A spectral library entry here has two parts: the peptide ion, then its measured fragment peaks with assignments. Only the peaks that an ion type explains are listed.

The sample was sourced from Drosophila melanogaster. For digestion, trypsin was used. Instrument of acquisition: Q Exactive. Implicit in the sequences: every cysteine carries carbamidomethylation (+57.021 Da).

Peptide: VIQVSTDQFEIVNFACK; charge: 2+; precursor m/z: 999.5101
- m/z 101.071, Int. 33 [Q immonium]
- m/z 147.113, Int. 4 [y1]
- m/z 185.164, Int. 44 [a2]
- m/z 200.139, Int. 17 [internal QV-CO]
- m/z 213.159, Int. 35 [b2]
- m/z 228.134, Int. 14 [internal QV]
- m/z 242.149, Int. 13 [internal IQ]
- m/z 286.102, Int. 5 [internal STD-H2O]
- m/z 304.113, Int. 9 [internal STD]
- m/z 307.143, Int. 23 [y2]
- m/z 315.165, Int. 3 [internal QVS]
- m/z 341.217, Int. 100 [b3]
- m/z 378.179, Int. 19 [y3]
- m/z 403.182, Int. 3 [internal VSTD]
- m/z 440.286, Int. 15 [b4]
- m/z 525.249, Int. 16 [y4]
- m/z 527.315, Int. 4 [b5]
- m/z 611.336, Int. 4 [b6-NH3]
- m/z 622.260, Int. 3 [y5-NH3]
- m/z 639.291, Int. 42 [y5]
- m/z 738.355, Int. 37 [y6]
- m/z 851.450, Int. 26 [y7]
- m/z 884.422, Int. 17 [y15-H2O++]
- m/z 980.487, Int. 19 [y8]
- m/z 1127.547, Int. 31 [y9]
- m/z 1255.612, Int. 8 [y10]
- m/z 1471.687, Int. 15 [y12]
- m/z 1558.721, Int. 42 [y13]
- m/z 1657.792, Int. 11 [y14]
Confidence: probable, 90%